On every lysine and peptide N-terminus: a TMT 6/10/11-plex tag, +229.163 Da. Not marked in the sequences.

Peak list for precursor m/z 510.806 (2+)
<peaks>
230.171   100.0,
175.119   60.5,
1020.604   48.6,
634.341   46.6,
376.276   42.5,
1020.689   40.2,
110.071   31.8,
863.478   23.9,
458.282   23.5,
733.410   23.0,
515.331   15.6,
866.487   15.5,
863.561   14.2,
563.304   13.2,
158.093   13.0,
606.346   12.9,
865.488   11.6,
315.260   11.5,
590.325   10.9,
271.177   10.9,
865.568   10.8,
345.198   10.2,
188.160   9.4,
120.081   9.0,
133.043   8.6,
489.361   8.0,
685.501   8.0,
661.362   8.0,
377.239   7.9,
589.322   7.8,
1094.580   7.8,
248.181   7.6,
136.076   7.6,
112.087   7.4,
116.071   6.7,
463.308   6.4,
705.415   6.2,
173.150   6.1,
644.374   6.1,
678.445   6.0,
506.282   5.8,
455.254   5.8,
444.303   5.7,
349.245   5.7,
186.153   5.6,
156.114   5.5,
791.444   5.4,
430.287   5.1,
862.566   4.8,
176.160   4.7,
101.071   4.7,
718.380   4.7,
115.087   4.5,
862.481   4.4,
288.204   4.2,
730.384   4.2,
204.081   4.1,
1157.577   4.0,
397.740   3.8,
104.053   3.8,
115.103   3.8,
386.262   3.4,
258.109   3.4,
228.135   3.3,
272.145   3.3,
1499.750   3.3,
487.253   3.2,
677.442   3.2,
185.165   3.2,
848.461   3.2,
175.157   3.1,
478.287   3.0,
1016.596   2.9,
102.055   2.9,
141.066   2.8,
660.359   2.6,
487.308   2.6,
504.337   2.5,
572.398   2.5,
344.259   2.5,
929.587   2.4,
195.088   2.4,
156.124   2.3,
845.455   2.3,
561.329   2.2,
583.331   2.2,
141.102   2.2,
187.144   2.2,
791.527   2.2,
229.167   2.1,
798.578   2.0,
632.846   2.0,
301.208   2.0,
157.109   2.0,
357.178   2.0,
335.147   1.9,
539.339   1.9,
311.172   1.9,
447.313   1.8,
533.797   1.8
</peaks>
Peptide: FEGAVIR
Posterior probability: 95%
Competing matches: none close
Modified residues: only the fixed ones | Molecular formula: C44[13C]4H78N11[15N]O12 | Theoretical neutral mass: 1019.5967 Da | Matched intensity: 45% | Bond coverage: 6 of 6 | Measured neutral mass: 1019.597 Da | Order taken from the database: none
Assigned peaks: 175.119 (y1) | 288.204 (y2) | 515.331 (y5) | 644.374 (y6) | 377.239 (b1) | 506.282 (b2) | 563.304 (b3) | 634.341 (b4) | 733.410 (b5) | 157.109 (y1-H2O) | 158.093 (y1-NH3) | 271.177 (y2-NH3) | 349.245 (a1) | 478.287 (a2) | 606.346 (a4) | 705.415 (a5) | 1020.604 (parent) | 228.135 (GAV internal) | 258.109 (EGA internal) | 357.178 (EGAV internal) | 102.055 (immonium E) | 112.087 (immonium R-NH3) | 120.081 (immonium F) | 230.171 (cleaved tag)

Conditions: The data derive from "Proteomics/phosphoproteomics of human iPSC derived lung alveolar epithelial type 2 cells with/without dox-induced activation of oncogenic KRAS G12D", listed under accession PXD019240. Species sampled: Homo sapiens. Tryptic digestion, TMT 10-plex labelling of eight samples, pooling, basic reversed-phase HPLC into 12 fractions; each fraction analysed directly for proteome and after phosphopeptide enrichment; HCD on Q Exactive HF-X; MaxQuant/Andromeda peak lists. Experimental condition: strain: iPSC line with NKX2-1 GFP and SFTPC tdTomato reporters; material: iPSC-derived alveolar epithelial type 2 cells; genotype: doxycycline-inducible KRAS G12D in AAVS1; extract: whole proteome; tmt mix: doxycycline vs vehicle. Enzyme: trypsin. Acquisition instrument: Q Exactive HF-X. Peaks come from MaxQuant's processed lists, in which most multiply charged fragments are given as 1+.